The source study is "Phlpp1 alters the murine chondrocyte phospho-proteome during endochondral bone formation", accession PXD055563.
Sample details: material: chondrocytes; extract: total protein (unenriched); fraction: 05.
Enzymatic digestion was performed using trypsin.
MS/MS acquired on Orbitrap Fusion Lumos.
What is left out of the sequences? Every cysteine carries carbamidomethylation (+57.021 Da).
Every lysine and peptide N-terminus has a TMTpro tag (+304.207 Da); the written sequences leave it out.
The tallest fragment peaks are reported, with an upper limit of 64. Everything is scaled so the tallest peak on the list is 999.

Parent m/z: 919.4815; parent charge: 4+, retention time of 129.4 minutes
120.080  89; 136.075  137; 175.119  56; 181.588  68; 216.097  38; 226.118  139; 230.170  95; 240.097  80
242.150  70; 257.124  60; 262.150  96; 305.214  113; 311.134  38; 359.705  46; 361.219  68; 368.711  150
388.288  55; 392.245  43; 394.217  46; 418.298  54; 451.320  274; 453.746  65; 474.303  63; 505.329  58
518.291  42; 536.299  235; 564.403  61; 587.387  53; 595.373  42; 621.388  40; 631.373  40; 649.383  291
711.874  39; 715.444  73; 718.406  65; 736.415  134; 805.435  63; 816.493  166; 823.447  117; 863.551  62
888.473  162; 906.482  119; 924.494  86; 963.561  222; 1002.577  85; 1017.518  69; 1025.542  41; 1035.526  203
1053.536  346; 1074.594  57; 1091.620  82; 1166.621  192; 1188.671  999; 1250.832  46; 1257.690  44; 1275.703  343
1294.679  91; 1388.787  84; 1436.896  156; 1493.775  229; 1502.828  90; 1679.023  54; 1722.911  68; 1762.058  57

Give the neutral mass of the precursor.
In daltons, 3673.897, from (m/z − 1.00728) × 4.

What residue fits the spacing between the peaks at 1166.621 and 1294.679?
The residue mass of glutamine (Q) is 128.059, which matches the gap of 128.058.

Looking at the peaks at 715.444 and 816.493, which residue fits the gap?
Here the gap is 101.049, a match for threonine (T) with its residue mass of 101.048.

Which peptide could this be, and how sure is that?
SGSISSTELQQALSQMGYNLSPQFTQLLVSR
P(correct): 99%

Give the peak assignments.
1188.671: y(10), 1053.536: b(8), 1275.703: y(11), 649.383: b(4), 536.299: b(3), 1493.775: b(12), 963.561: y(8), 1035.526: b(8)-H2O, 1166.621: b(9), 816.493: y(7), 226.118: internal-PQ, 136.075: imm. Y, 736.415: b(5), 906.482: b(7)-H2O, 823.447: b(6), 305.214: whole tag, 262.150: y(2), 1294.679: b(10), 1502.828: y(13), 120.080: imm. F, 924.494: b(7), 1388.787: y(12), 1091.620: y(9), 715.444: y(6), 242.150: internal-LQ, 361.219: y(3), 1722.911: y(15), 718.406: b(5)-H2O, 474.303: y(4), 805.435: b(6)-H2O, 257.124: internal-QQ, 1074.594: y(9)-NH3, 175.119: y(1), 587.387: y(5), 1257.690: y(11)-H2O, 392.245: b(1), 518.291: b(3)-H2O, 1025.542: a(8), 621.388: a(4), 631.373: b(4)-H2O, 216.097: internal-SQ

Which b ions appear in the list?
b1, b3, b4, b5, b6, b7, b8, b9, b10 and b12.

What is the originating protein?
Peflin (Pef1, Q8BFY6), residues 189 to 219.